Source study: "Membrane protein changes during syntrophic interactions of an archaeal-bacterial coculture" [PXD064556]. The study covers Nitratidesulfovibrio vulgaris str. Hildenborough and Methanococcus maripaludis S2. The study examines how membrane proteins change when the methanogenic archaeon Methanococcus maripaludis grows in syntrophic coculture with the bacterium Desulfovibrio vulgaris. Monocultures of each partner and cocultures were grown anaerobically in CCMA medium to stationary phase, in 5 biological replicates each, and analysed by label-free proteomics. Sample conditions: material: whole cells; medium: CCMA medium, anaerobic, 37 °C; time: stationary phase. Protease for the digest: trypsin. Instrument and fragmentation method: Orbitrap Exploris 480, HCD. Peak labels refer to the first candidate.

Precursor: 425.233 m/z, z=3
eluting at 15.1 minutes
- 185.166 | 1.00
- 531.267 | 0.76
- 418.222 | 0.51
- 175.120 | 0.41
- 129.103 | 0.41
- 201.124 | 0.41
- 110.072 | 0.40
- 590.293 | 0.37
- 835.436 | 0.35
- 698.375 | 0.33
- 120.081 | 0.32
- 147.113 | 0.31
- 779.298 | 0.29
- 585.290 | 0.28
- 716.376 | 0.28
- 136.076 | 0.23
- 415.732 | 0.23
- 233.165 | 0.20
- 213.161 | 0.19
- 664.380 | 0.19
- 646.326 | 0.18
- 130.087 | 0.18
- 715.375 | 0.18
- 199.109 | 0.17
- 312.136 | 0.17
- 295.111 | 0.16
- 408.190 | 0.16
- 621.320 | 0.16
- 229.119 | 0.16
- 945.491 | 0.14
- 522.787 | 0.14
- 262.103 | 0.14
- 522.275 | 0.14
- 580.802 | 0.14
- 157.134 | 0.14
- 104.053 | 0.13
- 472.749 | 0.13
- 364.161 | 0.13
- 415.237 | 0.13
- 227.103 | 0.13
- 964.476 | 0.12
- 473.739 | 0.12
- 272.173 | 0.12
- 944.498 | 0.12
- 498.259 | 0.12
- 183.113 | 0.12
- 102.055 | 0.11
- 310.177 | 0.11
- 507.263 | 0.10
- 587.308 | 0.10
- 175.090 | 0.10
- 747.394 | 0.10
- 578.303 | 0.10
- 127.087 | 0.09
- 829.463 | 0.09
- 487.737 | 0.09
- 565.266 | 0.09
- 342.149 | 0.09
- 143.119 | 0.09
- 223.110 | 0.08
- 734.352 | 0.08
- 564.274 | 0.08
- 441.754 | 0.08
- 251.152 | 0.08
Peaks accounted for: 147.113 = y1; 310.177 = y2; 498.259 = y4; 585.290 = y5; 698.375 = y6; 835.436 = y7; 418.222 = y7 2+; 964.476 = y8; 531.267 = y9 2+; 213.161 = b2; 129.103 = y1-H2O; 130.087 = y1-NH3; 473.739 = y8-H2O 2+; 185.166 = a2; 364.161 = internal PEH; 102.055 = imm. E; 110.072 = imm. H; 136.076 = imm. Y
Peptide call: VIPEHLSSTYK (prob. 99%)
PTMs: none | Molecular formula: C58H92N14O18 | Calculated mass: 1272.6714 Da | Backbone bonds with an ion: 8 of 10 | Order not shown by the fragments: V1-I2, S8-T9